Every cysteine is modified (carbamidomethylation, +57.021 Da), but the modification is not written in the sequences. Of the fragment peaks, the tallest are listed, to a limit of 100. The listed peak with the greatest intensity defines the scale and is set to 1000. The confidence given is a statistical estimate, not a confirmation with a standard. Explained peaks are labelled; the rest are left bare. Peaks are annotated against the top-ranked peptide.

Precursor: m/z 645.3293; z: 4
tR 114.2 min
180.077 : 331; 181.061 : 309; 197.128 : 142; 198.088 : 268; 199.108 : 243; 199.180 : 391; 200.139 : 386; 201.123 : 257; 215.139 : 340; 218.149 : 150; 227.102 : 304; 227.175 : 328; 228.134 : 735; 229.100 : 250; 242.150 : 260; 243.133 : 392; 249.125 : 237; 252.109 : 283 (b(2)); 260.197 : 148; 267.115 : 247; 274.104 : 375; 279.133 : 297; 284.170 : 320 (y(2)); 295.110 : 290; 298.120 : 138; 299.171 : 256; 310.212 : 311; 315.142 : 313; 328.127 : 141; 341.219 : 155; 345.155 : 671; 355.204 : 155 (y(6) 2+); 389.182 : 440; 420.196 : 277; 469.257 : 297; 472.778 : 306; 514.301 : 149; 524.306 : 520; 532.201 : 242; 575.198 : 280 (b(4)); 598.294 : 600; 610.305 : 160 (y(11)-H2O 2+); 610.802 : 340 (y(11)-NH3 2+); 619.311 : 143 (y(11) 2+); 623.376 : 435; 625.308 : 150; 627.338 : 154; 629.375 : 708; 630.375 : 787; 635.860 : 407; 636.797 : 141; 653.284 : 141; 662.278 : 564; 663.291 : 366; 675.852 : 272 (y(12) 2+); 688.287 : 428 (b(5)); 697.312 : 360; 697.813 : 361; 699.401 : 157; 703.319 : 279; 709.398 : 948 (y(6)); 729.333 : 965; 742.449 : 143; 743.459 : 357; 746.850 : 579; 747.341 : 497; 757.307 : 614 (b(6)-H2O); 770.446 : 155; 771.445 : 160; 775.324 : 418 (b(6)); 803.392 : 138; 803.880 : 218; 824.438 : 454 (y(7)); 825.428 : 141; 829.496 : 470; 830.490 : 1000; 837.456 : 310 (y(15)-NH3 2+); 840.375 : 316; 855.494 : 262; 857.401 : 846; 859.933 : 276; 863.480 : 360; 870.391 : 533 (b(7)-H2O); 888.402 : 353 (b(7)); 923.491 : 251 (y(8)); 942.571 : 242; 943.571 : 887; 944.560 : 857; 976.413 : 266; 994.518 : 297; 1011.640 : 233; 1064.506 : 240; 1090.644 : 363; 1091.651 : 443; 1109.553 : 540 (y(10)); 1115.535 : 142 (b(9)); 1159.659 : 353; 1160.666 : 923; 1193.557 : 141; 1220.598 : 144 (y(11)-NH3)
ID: NHCYISILNIIQGEVDPTQVHK
Posterior probability: 90%
Formula: C113H180N32O35S | Mass error: -5.0 ppm | Source protein: Tubulin gamma chain (NEMVEDRAFT_v1g173802, A7SSE3) | Residues: 314-335 | Species: Nematostella vectensis | Precursor neutral mass: 2577.288 Da

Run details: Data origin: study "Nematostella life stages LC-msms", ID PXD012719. Organism(s): Nematostella vectensis. The peptides come from proteins digested with trypsin. The instrument was Q Exactive, and the fragmentation method was HCD.